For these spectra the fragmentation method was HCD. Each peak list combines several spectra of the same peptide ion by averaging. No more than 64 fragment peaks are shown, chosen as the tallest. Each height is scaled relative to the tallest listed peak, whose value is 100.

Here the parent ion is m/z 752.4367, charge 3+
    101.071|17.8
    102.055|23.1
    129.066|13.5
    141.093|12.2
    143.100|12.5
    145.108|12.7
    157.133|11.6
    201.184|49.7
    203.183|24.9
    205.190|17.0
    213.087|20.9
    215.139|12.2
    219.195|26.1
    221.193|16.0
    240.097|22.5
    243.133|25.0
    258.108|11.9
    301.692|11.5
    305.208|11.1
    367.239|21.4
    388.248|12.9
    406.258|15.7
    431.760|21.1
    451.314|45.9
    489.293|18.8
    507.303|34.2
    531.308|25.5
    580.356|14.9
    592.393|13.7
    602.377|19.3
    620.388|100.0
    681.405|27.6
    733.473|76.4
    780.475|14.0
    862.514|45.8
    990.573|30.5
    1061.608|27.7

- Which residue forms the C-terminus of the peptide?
  Lysine, symbol K.

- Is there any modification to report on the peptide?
  Affirmative: an iTRAQ 8-plex tag on the N-terminus and an iTRAQ 8-plex tag on K15.

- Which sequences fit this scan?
  [iTRAQ8plex]-TTLLEQALETAVTEK[iTRAQ8plex]
Confidence: near certain, 99%

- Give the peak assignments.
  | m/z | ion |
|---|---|
| 101.071 | immonium Q |
| 102.055 | immonium E |
| 215.139 | int(TL) |
| 240.097 | int(EQ-18) |
| 243.133 | int(LE) |
| 258.108 | int(EQ) |
| 305.208 | tag ion |
| 406.258 | b1 |
| 451.314 | y1 |
| 489.293 | b2-18 |
| 507.303 | b2 |
| 580.356 | y2 |
| 592.393 | a3 |
| 602.377 | b3-18 |
| 620.388 | b3 |
| 681.405 | y3 |
| 733.473 | b4 |
| 780.475 | y4 |
| 862.514 | b5 |
| 990.573 | b6 |
| 1061.608 | b7 |

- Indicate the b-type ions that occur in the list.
  b1, b2, b3, b4, b5, b6 and b7.

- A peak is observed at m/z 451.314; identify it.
  The ion observed at m/z 451.314 is y1. It represents the last residue (K), charge 1+.